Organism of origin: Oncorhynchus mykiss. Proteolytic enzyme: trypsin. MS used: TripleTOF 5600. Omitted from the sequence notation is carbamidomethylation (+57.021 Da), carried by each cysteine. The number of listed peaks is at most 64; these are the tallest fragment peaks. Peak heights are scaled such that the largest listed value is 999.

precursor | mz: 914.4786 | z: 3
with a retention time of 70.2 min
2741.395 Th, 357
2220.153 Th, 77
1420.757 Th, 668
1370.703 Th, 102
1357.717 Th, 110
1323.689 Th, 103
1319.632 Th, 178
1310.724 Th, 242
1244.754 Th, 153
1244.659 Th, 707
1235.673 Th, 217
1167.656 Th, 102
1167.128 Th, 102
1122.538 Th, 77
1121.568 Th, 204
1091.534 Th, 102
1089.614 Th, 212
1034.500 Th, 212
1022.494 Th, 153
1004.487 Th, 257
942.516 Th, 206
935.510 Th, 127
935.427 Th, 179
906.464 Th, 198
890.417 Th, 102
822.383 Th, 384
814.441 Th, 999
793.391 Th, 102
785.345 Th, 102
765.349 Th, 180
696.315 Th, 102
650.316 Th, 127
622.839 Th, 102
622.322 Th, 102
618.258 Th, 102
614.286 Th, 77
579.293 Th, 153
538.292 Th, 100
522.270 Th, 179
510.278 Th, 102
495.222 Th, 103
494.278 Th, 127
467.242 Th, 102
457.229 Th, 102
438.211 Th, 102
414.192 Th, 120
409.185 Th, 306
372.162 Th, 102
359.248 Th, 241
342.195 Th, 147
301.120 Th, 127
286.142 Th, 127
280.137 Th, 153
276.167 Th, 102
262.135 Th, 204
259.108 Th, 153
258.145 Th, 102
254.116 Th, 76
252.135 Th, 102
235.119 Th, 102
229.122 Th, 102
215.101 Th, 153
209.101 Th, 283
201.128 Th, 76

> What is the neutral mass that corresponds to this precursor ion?
The neutral mass is 2740.414 Da, from (m/z − 1.00728) × 3.

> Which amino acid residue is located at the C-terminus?
Arginine [R].

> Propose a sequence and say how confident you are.
HAAEIGADGISVISPSFFKPATADALR [99%]

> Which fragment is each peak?
209.101 [b2] | 229.122 [y4-NH3++] | 258.145 [internal GIS] | 262.135 [b3-H2O] | 280.137 [b3] | 286.142 [internal DGI] | 409.185 [b4] | 522.270 [b5] | 579.293 [b6] | 650.316 [b7] | 765.349 [b8] | 814.441 [y8] | 822.383 [b9] | 1004.487 [b11-H2O] | 1022.494 [b11] | 1089.614 [y10] | 1121.568 [b12] | 1167.128 [y23++] | 1323.689 [y12] | 1420.757 [y13] | 2220.153 [y22]